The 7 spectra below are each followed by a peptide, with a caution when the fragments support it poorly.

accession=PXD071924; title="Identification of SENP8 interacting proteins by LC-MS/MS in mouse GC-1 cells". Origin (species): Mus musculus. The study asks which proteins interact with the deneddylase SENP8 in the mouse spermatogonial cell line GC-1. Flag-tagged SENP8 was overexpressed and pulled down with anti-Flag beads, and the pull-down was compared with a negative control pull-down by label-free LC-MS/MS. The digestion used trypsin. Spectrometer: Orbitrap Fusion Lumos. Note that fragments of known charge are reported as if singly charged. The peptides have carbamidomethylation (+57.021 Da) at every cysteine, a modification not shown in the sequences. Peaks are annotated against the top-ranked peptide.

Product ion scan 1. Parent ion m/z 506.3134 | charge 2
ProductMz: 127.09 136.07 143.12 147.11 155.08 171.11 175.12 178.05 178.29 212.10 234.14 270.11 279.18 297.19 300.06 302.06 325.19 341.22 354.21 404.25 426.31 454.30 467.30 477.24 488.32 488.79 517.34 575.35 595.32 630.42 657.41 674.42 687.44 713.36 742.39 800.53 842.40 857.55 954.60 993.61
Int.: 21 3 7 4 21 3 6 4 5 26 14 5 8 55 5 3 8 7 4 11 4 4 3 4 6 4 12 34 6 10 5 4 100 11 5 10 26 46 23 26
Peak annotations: 147.11 (y1), 234.14 (y2), 404.25 (y4), 517.34 (y5), 630.42 (y6), 687.44 (y7), 800.53 (y8), 857.55 (y9), 954.60 (y10), 155.08 (b2), 212.10 (b3), 325.19 (b4), 127.09 (a2), 297.19 (a4), 143.12 (int(GI-CO)), 171.11 (int(GI)), 341.22 (int(GIGL))
Peptide candidates:
1. GPGIGLLGISK (high, 99%)

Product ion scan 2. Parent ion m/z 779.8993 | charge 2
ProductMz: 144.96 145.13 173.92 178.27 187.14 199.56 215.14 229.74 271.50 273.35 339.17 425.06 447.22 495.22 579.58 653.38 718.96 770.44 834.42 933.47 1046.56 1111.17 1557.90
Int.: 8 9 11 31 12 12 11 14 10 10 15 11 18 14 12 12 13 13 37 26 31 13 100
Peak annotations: 834.42 (y7), 933.47 (y8), 1046.56 (y9), 339.17 (b3), 495.22 (b5-H2O)
Peptide candidates:
1. (pyro)-QINSSLVDSNMLVR (fairly high, 90%)

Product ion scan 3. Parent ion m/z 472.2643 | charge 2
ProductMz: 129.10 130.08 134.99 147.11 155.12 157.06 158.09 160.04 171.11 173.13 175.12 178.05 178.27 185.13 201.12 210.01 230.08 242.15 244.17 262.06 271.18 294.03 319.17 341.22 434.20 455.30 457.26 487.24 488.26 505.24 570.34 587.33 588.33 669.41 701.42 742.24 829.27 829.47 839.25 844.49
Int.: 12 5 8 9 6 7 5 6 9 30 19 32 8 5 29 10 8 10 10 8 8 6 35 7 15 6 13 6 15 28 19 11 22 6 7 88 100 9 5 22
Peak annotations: 147.11 (y1), 844.49 (y8), 157.06 (b2), 129.10 (y1-H2O), 130.08 (y1-NH3)
Peptide candidates:
1. (ac)-GGGDLNLKK (fairly high, 90%)

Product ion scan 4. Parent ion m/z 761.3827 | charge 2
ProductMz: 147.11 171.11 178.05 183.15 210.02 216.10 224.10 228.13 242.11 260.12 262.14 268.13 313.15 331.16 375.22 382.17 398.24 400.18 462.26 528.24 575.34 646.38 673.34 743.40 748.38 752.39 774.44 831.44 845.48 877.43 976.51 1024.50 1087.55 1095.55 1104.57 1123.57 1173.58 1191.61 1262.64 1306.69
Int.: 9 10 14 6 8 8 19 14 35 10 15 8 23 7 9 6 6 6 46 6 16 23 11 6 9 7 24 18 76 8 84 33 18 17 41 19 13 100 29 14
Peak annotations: 147.11 (y1), 262.14 (y2), 375.22 (y3), 462.26 (y4), 575.34 (y5), 646.38 (y6), 774.44 (y7), 845.48 (y8), 976.51 (y9), 1104.57 (y10), 1191.61 (y11), 1262.64 (y12), 260.12 (b3), 331.16 (b4), 1087.55 (y10-NH3), 673.34 (y13-H2O²⁺), 242.11 (b3-H2O), 313.15 (b4-H2O), 400.18 (b5-H2O), 528.24 (b6-H2O), 752.39 (prec-H2O²⁺), 216.10 (int(SQ))
Peptide candidates:
1. GTTASQMAQALSLDK (high, 99%)

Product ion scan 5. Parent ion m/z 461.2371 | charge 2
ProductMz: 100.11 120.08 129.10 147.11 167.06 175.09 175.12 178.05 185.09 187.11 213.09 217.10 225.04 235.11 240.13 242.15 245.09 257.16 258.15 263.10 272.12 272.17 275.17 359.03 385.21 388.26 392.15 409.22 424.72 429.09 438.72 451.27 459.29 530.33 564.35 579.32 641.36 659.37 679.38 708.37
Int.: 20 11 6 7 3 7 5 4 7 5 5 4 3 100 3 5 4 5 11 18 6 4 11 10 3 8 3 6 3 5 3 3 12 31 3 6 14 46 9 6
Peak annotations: 147.11 (y1), 275.17 (y2), 388.26 (y3), 459.29 (y4), 530.33 (y5), 659.37 (y6), 263.10 (b2), 392.15 (b3), 129.10 (y1-H2O), 257.16 (y2-H2O), 258.15 (y2-NH3), 641.36 (y6-H2O), 245.09 (b2-H2O), 235.11 (a2), 242.15 (int(LQ)), 272.12 (int(EAA)), 385.21 (int(EAAL)), 120.08 (Imm-F)
Peptide candidates:
1. DFEAALQK (high, 99%)

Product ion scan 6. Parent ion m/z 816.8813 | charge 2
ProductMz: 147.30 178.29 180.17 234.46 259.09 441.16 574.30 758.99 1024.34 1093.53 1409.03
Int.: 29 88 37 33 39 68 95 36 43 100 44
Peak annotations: 574.30 (y5), 1093.53 (y9), 441.16 (b4), 259.09 (int(EE))
Peptide candidates:
1. (pyro)-QAEEVYENIPGLCK (low, 60%)

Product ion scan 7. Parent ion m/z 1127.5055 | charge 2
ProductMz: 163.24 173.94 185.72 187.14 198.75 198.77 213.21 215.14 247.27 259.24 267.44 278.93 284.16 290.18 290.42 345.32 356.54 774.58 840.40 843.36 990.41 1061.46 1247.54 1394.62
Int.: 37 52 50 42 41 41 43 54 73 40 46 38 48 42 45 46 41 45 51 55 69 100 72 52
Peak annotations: 843.36 (y7), 990.41 (y8), 1061.46 (y9), 1247.54 (y10), 1394.62 (y11), 215.14 (b2), 284.16 (b3-H2O), 187.14 (a2)
Peptide candidates:
1. TLSVSQDEFWAFSFDEM(ox)AK (fairly high, 90%)